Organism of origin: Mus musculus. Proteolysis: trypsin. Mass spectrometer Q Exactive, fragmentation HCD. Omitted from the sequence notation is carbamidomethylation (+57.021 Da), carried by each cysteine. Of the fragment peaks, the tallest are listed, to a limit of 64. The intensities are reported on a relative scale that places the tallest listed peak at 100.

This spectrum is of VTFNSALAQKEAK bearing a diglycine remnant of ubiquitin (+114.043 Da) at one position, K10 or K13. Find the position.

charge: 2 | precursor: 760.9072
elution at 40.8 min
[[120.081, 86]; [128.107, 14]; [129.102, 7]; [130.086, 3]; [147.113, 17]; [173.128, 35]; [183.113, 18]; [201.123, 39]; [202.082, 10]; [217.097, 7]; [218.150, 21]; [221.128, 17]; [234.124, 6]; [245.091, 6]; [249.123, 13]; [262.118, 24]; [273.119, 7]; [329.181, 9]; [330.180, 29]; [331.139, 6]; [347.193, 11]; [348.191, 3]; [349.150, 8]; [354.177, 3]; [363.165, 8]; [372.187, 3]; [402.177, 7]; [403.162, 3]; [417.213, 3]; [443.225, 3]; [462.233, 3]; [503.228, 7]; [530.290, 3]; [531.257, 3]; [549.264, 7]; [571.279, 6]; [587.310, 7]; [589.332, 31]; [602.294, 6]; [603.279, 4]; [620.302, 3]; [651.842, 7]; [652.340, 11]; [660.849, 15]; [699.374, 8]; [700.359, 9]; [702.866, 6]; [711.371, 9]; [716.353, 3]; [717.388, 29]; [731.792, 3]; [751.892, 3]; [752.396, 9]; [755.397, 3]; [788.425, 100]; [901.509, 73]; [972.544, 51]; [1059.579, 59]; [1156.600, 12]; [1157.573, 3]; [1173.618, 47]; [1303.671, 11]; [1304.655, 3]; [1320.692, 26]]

The modification resides on K10; written in full, VTFNSALAQK[GG]EAK. Putting the modification on K10 matches y1 at 147.113, y2 at 218.150 and y3 at 347.193; putting it on K13 does not.

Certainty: 99%
Marked peaks:
ion	m/z
Imm-F	120.08
y1-H2O	129.10
y1-NH3	130.09
y1	147.11
a2	173.13
b2-H2O	183.11
b2	201.12
NS internal	202.08
y2	218.15
TF-CO internal	221.13
FN-CO internal	234.12
TF internal	249.12
FN internal	262.12
NSA internal	273.12
y3-H2O	329.18
b3-H2O	330.18
FNS-H2O internal	331.14
y3	347.19
b3	348.19
FNS internal	349.15
K[GG]E-H2O internal	354.18
TFN internal	363.17
K[GG]E internal	372.19
K[GG]EA internal	443.23
b4	462.23
y9 2+	530.29
b5-H2O	531.26
b5	549.26
AQK[GG]E internal	571.28
y10 2+	587.31
y4	589.33
b6-H2O	602.29
b6-NH3	603.28
b6	620.30
y11-H2O 2+	651.84
b11 2+	652.34
y11 2+	660.85
y5-H2O	699.37
y5-NH3	700.36
y12-NH3 2+	702.87
y12 2+	711.37
b7-NH3	716.35
y5	717.39
prec-NH3 2+	752.40
y6	788.43
y7	901.51
y8	972.54
y9	1059.58
b10-H2O	1156.60
y10	1173.62
b11	1303.67
y11	1320.69